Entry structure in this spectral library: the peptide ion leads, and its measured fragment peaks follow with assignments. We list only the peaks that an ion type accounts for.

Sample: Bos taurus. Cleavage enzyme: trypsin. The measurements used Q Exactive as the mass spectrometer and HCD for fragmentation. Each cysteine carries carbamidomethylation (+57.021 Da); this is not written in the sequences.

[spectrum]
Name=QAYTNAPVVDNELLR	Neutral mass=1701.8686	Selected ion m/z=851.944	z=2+
mz	Relative intensity	Ion
172.107	743	a2
200.102	872	b2
363.165	1289	b3
561.230	679	b5-NH3
631.281	701	b6-H2O
632.268	2832	b6-NH3
644.376	1160	y5
759.404	1279	y6
842.934	3303	precursor-H2O 2+
858.459	892	y7
1054.591	10000	y9
1125.630	1666	y10
1239.666	1322	y11
1340.728	1870	y12
1503.771	931	y13
Chance of being right: 99%

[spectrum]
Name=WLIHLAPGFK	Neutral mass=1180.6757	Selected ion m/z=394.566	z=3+
mz	Relative intensity	Ion
147.113	1914	y1
159.091	6304	W immonium
294.181	1801	y2
364.235	1952	int. LIH
385.221	8673	y7 2+
388.892	3238	precursor-NH3 3+
448.253	10000	y4
519.290	3414	y5
632.373	2310	y6
769.437	1868	y7
Chance of being right: 99%

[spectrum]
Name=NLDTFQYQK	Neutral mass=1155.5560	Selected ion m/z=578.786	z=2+
mz	Relative intensity	Ion
147.113	1906	y1
200.139	10000	a2
228.134	2662	b2
258.144	1109	y2-NH3
275.172	1207	y2
438.235	2237	y3
566.295	985	y4
713.366	1611	y5
814.408	3057	y6
911.421	905	y7-H2O
929.437	7747	y7
Chance of being right: 99%

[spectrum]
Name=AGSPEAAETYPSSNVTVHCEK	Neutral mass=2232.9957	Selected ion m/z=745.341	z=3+
mz	Relative intensity	Ion
147.113	4257	y1
258.144	2494	y2-H2O
298.139	2768	int. PEA
436.189	3174	y3
573.245	4136	y4
629.301	10000	y11 2+
672.316	3174	y5
673.642	8466	y18 3+
710.827	2618	y12 2+
761.353	2839	y13 2+
773.357	5746	y6
861.396	2541	y15 2+
896.922	2363	y16 2+
897.418	3823	y16 2+ isotope
1160.544	2450	y10
1257.592	9676	y11
Chance of being right: 99%